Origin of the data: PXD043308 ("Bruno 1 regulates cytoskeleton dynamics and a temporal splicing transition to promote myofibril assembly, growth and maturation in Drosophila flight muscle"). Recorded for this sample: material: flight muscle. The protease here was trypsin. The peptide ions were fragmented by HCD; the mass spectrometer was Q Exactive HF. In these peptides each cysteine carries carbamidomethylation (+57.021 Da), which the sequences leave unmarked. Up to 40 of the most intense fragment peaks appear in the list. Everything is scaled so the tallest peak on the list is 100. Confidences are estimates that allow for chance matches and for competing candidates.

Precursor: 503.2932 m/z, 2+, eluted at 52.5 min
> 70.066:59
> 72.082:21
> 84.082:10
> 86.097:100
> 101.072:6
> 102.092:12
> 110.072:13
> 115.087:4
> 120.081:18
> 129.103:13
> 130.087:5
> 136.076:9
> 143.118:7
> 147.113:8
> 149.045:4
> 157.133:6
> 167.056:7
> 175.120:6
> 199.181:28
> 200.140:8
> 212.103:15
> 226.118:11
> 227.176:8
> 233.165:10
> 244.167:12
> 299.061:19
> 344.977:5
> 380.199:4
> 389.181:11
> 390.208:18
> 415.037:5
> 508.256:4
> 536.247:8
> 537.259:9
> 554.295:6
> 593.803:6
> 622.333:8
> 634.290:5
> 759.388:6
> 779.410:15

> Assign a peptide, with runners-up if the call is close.
- ILPQYFPK, probability 0.98

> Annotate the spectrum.
70.066 [imm(P)]; 84.082 [imm(K-NH3)]; 86.097 [imm(L/I)]; 101.072 [imm(Q)]; 120.081 [imm(F)]; 129.103 [y1-H2O]; 130.087 [y1-NH3]; 136.076 [imm(Y)]; 147.113 [y1]; 199.181 [a2]; 226.118 [int PQ]; 227.176 [b2]; 244.167 [y2]; 389.181 [int PQY]; 390.208 [y6++]; 536.247 [int PQYF]; 554.295 [y4]; 779.410 [y6]

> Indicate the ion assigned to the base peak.
m/z 86.097, ion imm(L/I), the immonium ion of leucine or isoleucine.